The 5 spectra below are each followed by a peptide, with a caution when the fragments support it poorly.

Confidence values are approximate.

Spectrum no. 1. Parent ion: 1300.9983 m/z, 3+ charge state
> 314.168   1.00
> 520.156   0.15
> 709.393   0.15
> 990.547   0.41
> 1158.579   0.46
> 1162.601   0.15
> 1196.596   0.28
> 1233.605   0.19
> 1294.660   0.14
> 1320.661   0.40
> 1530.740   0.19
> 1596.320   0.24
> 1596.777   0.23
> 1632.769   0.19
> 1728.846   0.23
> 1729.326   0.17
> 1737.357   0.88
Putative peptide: AIELPNAMENAGAALIREVASKTNDSAGDGTTTASILAR selected as M+1 (60%)
Measured neutral mass: 3899.973 Da (M+1 peak)
Peak identities:
- 314.168: b3
- 709.393: b7
- 990.547: y10
- 1162.601: y12
- 1294.660: precursor-H2O+++
- 1320.661: y14
- 1596.320: y32++
- 1632.769: y17-H2O
- 1728.846: y35-NH3++
- 1737.357: y35++

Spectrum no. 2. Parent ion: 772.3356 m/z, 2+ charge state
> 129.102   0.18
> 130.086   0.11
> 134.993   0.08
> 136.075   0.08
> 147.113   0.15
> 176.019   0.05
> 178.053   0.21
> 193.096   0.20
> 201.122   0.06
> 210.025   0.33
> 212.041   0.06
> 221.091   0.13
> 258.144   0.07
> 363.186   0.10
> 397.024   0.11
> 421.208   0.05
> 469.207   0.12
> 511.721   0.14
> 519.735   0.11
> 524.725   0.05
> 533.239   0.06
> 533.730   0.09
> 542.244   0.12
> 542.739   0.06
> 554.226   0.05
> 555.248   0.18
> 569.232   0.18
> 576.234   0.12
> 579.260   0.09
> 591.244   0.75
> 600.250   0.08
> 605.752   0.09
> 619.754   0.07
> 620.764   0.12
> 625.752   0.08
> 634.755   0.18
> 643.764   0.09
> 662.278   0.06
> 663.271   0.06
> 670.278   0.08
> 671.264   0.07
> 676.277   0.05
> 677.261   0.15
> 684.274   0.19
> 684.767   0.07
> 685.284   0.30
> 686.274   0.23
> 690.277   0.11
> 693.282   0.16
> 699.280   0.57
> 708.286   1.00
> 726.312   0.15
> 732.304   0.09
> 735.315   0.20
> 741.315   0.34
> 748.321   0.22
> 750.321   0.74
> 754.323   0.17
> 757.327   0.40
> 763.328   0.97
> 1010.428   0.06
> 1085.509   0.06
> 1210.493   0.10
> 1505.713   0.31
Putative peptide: GYISPYFVTDSEK + a calcium ion in place of two protons (+37.947 Da) (site open) (40%)
Measured neutral mass: 1542.657 Da
Peak identities:
- 129.102: y1-H2O
- 130.086: y1-NH3
- 136.075: imm. Y
- 147.113: y1
- 193.096: a2
- 221.091: b2
- 258.144: y2-H2O
- 363.186: y3
- 421.208: b4
- 605.752: y10++
- 735.315: y12-NH3++
- 763.328: precursor-H2O++
- 1210.493: y10

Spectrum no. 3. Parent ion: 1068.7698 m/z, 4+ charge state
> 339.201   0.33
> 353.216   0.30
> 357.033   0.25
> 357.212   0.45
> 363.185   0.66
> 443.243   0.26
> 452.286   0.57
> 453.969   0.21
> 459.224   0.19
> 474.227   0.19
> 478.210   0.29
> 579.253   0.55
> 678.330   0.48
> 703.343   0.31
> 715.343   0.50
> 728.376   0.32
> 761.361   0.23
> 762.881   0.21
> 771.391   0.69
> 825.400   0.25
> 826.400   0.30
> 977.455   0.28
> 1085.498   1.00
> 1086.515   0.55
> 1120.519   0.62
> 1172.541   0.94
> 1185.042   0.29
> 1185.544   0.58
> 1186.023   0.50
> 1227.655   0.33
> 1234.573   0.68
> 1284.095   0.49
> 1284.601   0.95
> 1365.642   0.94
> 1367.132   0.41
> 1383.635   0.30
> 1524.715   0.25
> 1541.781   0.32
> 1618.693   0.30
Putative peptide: GVVTLEEGKSAENNLYVVEGMQFDRGYISPYFVTDSEK selected as M+1 (90%)
Measured neutral mass: 4271.050 Da (M+1 peak)
Peak identities:
- 339.201: b4-H2O
- 357.212: b4
- 363.185: y3
- 452.286: b5-H2O
- 478.210: y4
- 579.253: y5
- 678.330: y6
- 728.376: b7
- 762.881: b15-NH3++
- 771.391: b15++
- 825.400: y7
- 826.400: y7 iso1
- 1085.498: y9
- 1120.519: y19++
- 1172.541: y10
- 1185.042: y20++
- 1185.544: y20++ iso1
- 1234.573: y21++
- 1284.095: y22++
- 1284.601: y22++ iso1
- 1365.642: y23++
- 1541.781: b15

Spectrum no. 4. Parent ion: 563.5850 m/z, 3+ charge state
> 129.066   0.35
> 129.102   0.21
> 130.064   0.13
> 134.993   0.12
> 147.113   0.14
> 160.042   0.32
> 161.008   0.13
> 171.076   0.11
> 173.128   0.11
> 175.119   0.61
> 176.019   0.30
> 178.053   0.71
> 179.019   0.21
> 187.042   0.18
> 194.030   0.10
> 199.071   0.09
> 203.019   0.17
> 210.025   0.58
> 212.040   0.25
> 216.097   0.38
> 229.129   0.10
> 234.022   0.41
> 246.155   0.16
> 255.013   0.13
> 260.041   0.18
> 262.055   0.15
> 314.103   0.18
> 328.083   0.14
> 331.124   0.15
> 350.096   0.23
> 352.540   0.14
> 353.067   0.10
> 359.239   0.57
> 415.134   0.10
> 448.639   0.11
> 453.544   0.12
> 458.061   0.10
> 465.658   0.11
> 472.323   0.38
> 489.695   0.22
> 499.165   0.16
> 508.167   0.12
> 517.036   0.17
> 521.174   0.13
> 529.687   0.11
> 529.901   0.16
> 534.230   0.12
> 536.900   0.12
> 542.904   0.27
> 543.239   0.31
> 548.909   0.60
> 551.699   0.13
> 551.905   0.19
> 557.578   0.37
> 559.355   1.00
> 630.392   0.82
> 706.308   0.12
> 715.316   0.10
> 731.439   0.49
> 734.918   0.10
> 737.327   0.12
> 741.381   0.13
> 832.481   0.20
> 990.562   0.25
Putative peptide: TNDSAGDGTTTASILAR with a calcium ion in place of two protons (+37.947 Da) (unlocalised) (90%)
Measured neutral mass: 1687.733 Da
Peak identities:
- 175.119: y1
- 199.071: b2-NH3
- 216.097: b2
- 229.129: y2-NH3
- 246.155: y2
- 331.124: b3
- 359.239: y3
- 453.544: y14+++
- 472.323: y4
- 529.901: y16+++
- 557.578: precursor-H2O+++
- 559.355: y5
- 630.392: y6
- 731.439: y7
- 737.327: y15++
- 832.481: y8
- 990.562: y10

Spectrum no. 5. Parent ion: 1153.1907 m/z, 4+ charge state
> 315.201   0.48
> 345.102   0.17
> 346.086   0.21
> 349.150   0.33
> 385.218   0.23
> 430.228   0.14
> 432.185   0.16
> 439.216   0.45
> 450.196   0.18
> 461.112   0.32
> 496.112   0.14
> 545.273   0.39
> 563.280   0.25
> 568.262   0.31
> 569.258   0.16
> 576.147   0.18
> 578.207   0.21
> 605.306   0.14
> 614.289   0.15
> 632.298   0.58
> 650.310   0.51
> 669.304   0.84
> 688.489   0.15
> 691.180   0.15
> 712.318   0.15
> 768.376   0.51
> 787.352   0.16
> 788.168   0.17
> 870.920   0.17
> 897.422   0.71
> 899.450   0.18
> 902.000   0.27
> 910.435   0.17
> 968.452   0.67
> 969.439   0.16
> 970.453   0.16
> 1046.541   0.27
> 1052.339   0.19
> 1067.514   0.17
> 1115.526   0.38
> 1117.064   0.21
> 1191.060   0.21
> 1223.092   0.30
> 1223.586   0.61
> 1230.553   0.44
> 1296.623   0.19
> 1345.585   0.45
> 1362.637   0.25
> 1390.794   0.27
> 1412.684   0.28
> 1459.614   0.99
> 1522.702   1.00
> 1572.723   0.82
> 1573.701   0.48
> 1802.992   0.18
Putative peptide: YGQTLSPYDSDEDDDDDDDDDDDDWLLNDDFAEVTEYEK selected as M+2 (85%)
Protein's organism: Arabidopsis thaliana
Measured neutral mass: 4608.734 Da (M+2 peak)
Peak identities:
- 345.102: int. NDD
- 346.086: int. DDD
- 349.150: b3
- 430.228: int. QTLS
- 432.185: b4-H2O
- 439.216: y3
- 450.196: b4
- 461.112: int. DDDD
- 545.273: b5-H2O
- 563.280: b5
- 568.262: y4
- 578.207: int. PYDSD
- 632.298: b6-H2O
- 650.310: b6
- 669.304: y5
- 768.376: y6
- 897.422: y7
- 910.435: b8
- 968.452: y8
- 1115.526: y9
- 1230.553: y10
- 1345.585: y11
- 1459.614: y12
- 1572.723: y13

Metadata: The biological source of the sample is Arabidopsis thaliana. The enzyme used for digestion was trypsin. Spectrometer: Q Exactive.